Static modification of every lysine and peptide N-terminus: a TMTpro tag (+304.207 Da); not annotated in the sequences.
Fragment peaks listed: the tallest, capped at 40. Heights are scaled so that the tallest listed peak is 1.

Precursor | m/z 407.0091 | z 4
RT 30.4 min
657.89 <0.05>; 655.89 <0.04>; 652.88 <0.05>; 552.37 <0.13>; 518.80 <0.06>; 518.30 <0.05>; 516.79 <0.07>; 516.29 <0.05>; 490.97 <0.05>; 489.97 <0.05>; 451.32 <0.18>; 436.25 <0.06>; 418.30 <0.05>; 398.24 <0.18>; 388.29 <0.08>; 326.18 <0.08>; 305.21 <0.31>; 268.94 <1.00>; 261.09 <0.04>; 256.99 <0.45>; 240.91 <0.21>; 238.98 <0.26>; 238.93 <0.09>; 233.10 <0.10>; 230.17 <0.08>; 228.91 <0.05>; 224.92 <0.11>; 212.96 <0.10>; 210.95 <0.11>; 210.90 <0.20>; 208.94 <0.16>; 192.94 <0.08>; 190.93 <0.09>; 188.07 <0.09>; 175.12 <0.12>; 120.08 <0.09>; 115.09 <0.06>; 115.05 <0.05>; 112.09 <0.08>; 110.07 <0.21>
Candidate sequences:
* MRELLARK | 90%
PTMs: only the fixed ones; Precursor mass error: -1.9 ppm; Explained intensity: 12%; Cleavages seen: 2 of 7; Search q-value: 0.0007; Source protein: Stress-70 protein, mitochondrial (HSPA9, P38646); Taxon: Homo sapiens; Neutral mass: 1624.007 Da
Peak identities:
657.89 <0.05> (?); 655.89 <0.04> (?); 652.88 <0.05> (?); 552.37 <0.13> (?); 518.80 <0.06> (?); 518.30 <0.05> (?); 516.79 <0.07> (?); 516.29 <0.05> (?); 490.97 <0.05> (?); 489.97 <0.05> (?); 451.32 <0.18> (y1); 436.25 <0.06> (b1); 418.30 <0.05> (?); 398.24 <0.18> (?); 388.29 <0.08> (?); 326.18 <0.08> (?); 305.21 <0.31> (intact tag); 268.94 <1.00> (?); 261.09 <0.04> (?); 256.99 <0.45> (?); 240.91 <0.21> (?); 238.98 <0.26> (?); 238.93 <0.09> (?); 233.10 <0.10> (?); 230.17 <0.08> (?); 228.91 <0.05> (?); 224.92 <0.11> (?); 212.96 <0.10> (?); 210.95 <0.11> (?); 210.90 <0.20> (?); 208.94 <0.16> (?); 192.94 <0.08> (?); 190.93 <0.09> (?); 188.07 <0.09> (?); 175.12 <0.12> (?); 120.08 <0.09> (?); 115.09 <0.06> (?); 115.05 <0.05> (?); 112.09 <0.08> (R-NH3 immonium); 110.07 <0.21> (?)

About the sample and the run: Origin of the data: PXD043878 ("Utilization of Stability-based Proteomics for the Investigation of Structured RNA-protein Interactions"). Source organism: Homo sapiens. Experimental condition: strain: LNCaP; material: nuclear lysate. The proteins had been digested by trypsin. Precursors were fragmented using HCD; instrument: Orbitrap Exploris 480.